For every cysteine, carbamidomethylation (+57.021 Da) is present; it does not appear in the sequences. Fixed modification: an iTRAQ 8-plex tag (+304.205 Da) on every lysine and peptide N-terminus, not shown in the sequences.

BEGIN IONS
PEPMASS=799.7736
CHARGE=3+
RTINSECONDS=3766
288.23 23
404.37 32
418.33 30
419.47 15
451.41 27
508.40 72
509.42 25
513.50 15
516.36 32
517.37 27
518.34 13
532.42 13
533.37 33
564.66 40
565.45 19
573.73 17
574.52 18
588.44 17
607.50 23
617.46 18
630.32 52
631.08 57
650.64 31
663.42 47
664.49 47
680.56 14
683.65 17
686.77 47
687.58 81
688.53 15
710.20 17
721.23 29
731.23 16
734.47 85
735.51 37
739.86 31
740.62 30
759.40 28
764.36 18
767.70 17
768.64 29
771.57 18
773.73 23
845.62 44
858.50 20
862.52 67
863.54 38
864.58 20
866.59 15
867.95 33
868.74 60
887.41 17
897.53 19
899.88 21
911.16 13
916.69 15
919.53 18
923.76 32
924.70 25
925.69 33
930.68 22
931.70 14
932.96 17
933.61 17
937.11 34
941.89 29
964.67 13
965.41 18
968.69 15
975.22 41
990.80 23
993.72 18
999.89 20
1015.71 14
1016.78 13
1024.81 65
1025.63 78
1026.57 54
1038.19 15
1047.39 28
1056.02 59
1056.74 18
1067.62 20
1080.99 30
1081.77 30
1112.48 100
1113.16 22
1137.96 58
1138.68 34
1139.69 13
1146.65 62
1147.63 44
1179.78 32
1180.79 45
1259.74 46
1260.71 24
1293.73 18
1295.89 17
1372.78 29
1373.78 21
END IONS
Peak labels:
288.23 → y2 +IR
516.36 → y4 +DI
663.42 → y5 +M[Oxidation]
734.47 → y6 +A
862.52 → y7 +Q
1025.63 → y8 +Y
513.50 → y8^2+
1138.68 → y9 +L
404.37 → b1 +V
588.44 → b3 +IA
687.58 → b4 +V
930.68 → b6 +DQ
1146.65 → b8 +SE
1259.74 → b9 +I
630.32 → b9^2+
1372.78 → b10 +L
686.77 → b10^2+
768.64 → b11^2+ +Y
867.95 → b13^2+ +QA
941.89 → b14^2+ +M[Oxidation]
1056.02 → b16^2+ +DI
1112.48 → b17^2+ +I
688.53 → b4 M+1
735.51 → y6 M+1
863.54 → y7 M+1
931.70 → b6 M+1
1026.57 → y8 M+1
1139.69 → y9 M+1
1147.63 → b8 M+1
1260.71 → b9 M+1
1373.78 → b10 M+1
Leading candidate: VIAVDQSEILYQAM[Oxidation]DIIR, very high, 99%
Molecular formula: C99[13C]7H177N26[15N]O33S | Error: +2.6 ppm | Share of listed intensity explained: 42% | Measured neutral mass: 2396.299 Da

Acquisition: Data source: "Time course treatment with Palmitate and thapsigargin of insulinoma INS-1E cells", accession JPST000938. Sampled organism(s): Rattus rattus. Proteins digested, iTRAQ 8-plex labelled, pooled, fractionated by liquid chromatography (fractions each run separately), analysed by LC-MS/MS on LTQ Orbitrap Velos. Sample details: material: INS-1E insulinoma cells; strain: INS-1E. The protease here was trypsin. Instrument and fragmentation method: LTQ Orbitrap Velos, CID. Fragment tolerance: 0.5 m/z.